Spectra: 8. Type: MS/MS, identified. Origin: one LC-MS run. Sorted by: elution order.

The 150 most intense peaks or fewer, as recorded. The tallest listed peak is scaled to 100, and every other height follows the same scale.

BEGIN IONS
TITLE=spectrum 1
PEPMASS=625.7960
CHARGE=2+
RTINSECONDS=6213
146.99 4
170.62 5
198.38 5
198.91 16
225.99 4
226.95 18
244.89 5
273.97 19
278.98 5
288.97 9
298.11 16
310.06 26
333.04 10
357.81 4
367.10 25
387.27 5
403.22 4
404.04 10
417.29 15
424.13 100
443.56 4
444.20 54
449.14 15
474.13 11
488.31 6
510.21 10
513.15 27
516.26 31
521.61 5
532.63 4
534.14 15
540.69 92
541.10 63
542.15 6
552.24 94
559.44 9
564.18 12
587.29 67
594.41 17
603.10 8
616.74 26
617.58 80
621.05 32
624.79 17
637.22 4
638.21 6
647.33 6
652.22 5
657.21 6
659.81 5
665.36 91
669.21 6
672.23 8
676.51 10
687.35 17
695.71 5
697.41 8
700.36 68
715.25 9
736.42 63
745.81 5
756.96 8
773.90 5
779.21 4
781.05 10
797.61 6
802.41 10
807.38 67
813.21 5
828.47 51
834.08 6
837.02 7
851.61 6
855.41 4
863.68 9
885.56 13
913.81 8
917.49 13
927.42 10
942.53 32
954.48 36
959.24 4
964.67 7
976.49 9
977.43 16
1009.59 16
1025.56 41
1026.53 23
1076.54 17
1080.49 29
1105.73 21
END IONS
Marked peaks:
y2 +VR 273.97
y3 +L 387.27
y4 +G 444.20
y6 +GW 687.35
y7 +D 802.41
y8 +D 917.49
y9 +Y 1080.49
y9 2+ 540.69
b4 449.14
b5 +D 564.18
b6 +G 621.05
b7 +W 807.38
b9 +GL 977.43
b10 +V 1076.54
b6-H2O 603.10
b9-H2O 959.24
a7 779.21
precursor-H2O 2+ 616.74
precursor-NH3 2+ 617.58
Peptide matches:
#1 AVYDDGWGLVR, 99%

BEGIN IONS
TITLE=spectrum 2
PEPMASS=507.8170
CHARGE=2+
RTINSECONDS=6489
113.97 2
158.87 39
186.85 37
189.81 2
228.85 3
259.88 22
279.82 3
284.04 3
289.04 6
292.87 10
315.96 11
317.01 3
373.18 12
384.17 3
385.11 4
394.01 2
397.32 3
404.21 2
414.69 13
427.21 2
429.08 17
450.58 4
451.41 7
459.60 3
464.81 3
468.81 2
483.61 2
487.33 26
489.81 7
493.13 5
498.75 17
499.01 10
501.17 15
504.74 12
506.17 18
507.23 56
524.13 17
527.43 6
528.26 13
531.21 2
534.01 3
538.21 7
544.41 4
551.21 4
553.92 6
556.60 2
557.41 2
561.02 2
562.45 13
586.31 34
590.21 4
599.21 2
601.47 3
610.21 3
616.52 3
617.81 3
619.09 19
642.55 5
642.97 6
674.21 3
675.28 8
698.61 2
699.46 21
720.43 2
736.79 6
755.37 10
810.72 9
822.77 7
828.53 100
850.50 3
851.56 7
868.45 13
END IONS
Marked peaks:
y3 +LLK 373.18
y4 +N 487.33
y5 +V 586.31
y6 +L 699.46
y7 +E 828.53
y7 2+ 414.69
b2 +SV 186.85
b3 +E 315.96
b4 +L 429.08
b5 +V 528.26
b7 +NL 755.37
b8 +L 868.45
b8-H2O 850.50
b8-NH3 851.56
a2 158.87
precursor-H2O 2+ 498.75
Peptide matches:
#1 SVELVNLLK, 99%

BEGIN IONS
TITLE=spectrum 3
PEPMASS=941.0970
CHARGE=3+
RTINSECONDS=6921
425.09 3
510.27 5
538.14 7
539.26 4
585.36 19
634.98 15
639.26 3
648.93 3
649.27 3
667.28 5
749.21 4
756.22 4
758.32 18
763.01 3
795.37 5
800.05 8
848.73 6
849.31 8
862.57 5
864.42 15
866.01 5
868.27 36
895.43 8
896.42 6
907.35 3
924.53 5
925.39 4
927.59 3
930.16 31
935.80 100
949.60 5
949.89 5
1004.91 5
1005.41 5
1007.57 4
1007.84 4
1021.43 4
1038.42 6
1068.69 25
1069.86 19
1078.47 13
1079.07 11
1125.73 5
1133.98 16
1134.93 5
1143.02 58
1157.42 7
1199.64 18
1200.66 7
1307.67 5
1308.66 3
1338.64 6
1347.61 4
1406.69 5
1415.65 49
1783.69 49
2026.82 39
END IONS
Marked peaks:
y11 2+ 585.36
y12 2+ +V 634.98
y13 +F 1415.65
y14 2+ +V 758.32
y16 2+ +PD 864.42
y17 +G 1783.69
y18 2+ +N 949.60
y19 +E 2026.82
y21 2+ +EQ 1143.02
y23 3+ +FI 848.73
b4 425.09
b5 +I 538.14
b6 +E 667.28
b7 +Q 795.37
b9 +EN 1038.42
b18 2+ 1007.57
b21 2+ +GIE 1157.42
y19-H2O 2+ 1004.91
b6-H2O 649.27
b8-NH3 907.35
a6 639.26
y9 or b16 2+ 895.43
y20 2+ or b10-NH3 1078.47
y21-NH3 2+ or y21-H2O 2+ 1133.98
Peptide matches:
#1 GYGFIEQENGPDVFVHHSGIEGTGFK, 99%

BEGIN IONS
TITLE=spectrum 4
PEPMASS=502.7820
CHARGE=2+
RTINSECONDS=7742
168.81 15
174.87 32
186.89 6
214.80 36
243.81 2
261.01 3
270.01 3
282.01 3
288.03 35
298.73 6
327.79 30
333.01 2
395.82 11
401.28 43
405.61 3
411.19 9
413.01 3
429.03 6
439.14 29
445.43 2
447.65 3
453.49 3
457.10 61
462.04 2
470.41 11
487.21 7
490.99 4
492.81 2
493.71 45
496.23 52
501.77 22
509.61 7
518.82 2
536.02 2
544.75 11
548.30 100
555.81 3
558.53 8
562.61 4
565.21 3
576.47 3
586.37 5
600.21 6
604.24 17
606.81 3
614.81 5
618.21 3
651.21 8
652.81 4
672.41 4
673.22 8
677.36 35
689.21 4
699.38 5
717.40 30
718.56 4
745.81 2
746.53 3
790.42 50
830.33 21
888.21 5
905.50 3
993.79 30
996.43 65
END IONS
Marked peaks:
y1 +R 174.87
y2 +L 288.03
y3 +I 401.28
y4 +F 548.30
y5 +E 677.36
y6 +L 790.42
y6 2+ 395.82
y7 +D 905.50
b2 +VD 214.80
b4 +LE 457.10
b5 +F 604.24
b6 +I 717.40
b7 +L 830.33
y2-H2O 270.01
b4-H2O 439.14
b6-H2O 699.38
a2 186.89
precursor-H2O 2+ 493.71
b6 iso1 718.56
Peptide matches:
#1 VDLEFILR, 99%

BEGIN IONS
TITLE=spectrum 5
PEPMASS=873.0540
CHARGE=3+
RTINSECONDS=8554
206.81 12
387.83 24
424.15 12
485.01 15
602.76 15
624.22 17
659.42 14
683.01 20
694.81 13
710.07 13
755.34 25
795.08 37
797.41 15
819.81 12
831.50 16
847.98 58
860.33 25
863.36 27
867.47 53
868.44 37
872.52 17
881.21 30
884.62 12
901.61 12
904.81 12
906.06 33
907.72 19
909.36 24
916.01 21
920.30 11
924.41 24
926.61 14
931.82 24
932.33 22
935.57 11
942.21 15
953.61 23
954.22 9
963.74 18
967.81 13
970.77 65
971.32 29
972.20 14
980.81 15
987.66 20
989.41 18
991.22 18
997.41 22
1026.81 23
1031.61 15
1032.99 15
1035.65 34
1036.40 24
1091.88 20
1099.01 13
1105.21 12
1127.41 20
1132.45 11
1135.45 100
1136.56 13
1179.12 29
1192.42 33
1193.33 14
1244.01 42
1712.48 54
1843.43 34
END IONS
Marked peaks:
y3 +YNK 424.15
y5 +AE 624.22
y6 +M 755.34
y14 2+ 847.98
y16 2+ +MD 970.77
y17 2+ +E 1035.65
y18 2+ +L 1091.88
y20 2+ +IS 1192.42
y20 3+ 795.08
b16 2+ 931.82
b18 2+ +MA 1032.99
b20 2+ +EY 1179.12
b6-H2O 659.42
b11-H2O 2+ 602.76
y8 or b17 2+ 997.41
b10 or y19 2+ 1135.45
precursor-H2O 3+ 867.47
Peptide matches:
#1 YAISLEMDPDSHFNEIMAEYNK, 99%

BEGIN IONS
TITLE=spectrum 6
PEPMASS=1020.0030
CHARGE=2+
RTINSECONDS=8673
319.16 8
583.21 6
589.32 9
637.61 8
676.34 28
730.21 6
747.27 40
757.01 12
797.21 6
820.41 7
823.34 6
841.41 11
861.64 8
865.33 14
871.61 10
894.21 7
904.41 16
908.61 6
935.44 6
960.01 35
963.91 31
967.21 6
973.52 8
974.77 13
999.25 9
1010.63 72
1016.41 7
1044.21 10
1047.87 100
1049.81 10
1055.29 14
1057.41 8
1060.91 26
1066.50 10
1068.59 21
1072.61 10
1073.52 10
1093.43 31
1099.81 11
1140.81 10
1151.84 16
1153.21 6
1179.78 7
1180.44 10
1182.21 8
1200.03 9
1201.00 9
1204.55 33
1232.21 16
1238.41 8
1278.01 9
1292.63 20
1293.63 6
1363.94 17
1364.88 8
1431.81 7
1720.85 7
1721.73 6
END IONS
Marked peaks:
y3 +TAK 319.16
y6 +NGV 589.32
y7 +S 676.34
y8 +A 747.27
y10 +IL 973.52
y11 +V 1072.61
b8 823.34
b11 +SGV 1066.50
b13 +IL 1292.63
b18 1720.85
y8-NH3 730.21
precursor-H2O 2+ 1010.63
b13 iso1 1293.63
b18 iso1 1721.73
Peptide matches:
#1 GFVFDDAASGVILASNGVTAK, 90%

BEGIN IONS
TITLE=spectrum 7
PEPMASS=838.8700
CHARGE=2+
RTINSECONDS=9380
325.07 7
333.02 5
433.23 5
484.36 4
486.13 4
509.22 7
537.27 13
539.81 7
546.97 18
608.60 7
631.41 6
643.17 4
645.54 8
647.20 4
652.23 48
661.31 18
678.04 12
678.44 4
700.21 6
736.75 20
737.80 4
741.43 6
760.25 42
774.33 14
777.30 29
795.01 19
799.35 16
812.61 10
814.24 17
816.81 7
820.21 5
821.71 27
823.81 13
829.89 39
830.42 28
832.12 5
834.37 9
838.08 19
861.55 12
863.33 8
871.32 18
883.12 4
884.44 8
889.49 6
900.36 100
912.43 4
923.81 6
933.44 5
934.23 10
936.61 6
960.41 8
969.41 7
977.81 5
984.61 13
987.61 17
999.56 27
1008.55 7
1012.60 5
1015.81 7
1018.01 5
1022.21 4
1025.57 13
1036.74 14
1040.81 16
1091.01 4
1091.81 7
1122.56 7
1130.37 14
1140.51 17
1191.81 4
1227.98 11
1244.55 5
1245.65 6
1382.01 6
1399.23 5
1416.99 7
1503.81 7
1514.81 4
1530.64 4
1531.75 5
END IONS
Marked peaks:
y4 537.27
y5 +D 652.23
y6 +F 799.35
y7 +T 900.36
y8 +V 999.56
y9 +M 1130.37
y10 +N 1244.55
y12 2+ +LD 736.75
b4 433.23
b7 +NMV 777.30
b9 +TF 1025.57
b10 +D 1140.51
b13 +EFN 1530.64
b6-NH3 661.31
b7-NH3 760.25
b9-NH3 1008.55
b10-H2O 1122.56
precursor-H2O 2+ 829.89
Peptide matches:
#1 GFLDNMVTFDEFNK, 99%

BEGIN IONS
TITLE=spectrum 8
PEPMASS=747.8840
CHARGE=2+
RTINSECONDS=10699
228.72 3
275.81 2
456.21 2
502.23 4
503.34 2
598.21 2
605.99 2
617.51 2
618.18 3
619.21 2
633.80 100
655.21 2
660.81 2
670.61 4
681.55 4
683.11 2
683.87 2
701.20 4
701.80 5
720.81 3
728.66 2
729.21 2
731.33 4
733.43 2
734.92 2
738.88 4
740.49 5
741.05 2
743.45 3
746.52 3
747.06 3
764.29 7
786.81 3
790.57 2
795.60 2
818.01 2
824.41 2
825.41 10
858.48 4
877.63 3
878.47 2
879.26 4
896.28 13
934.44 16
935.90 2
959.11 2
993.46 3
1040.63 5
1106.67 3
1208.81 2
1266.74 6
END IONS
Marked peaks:
y4 502.23
y6 +FD 764.29
y7 +L 877.63
y8 +Y 1040.63
y10 +PE 1266.74
y10 2+ 633.80
b5 618.18
b6 +L 731.33
b8 +FD 993.46
b9 +L 1106.67
precursor-H2O 2+ 738.88
Peptide matches:
#1 LDPEYLFDLIEK, 99%

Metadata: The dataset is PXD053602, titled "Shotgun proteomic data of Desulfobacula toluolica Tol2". Sample organism: Desulfobacula toluolica Tol2. Sample conditions: strain: Tol2; material: cells. Protease used: trypsin. Acquisition instrument: Bruker Daltonics amaZon series. Fragment tolerance: 0.5 m/z.